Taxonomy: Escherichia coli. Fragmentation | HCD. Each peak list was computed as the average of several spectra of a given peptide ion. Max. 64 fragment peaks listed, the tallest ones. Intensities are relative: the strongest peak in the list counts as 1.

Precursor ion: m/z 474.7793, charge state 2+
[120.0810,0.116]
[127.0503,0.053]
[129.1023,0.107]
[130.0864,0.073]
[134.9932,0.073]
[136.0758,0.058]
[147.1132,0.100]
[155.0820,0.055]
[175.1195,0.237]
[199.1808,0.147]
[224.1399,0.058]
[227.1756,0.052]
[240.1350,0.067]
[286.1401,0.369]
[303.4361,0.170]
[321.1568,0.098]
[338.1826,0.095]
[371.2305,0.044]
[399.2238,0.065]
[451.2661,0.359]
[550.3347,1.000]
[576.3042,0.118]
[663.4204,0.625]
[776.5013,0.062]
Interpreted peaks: {"y1": 175.1195, "y2": 338.1826, "y3": 451.2661, "y4": 550.3347, "y5": 663.4204, "y6": 776.5013, "b3": 286.1401, "b4": 399.2238, "y2-NH3": 321.1568, "a4": 371.2305, "int(II-CO)": 199.1808, "int(II)": 227.1756, "immonium Y": 136.0758}
Assignment: GDIIVIYR
Match confidence: 99%
Bond coverage: 6 of 7
Stretches of unproven order: G1-D2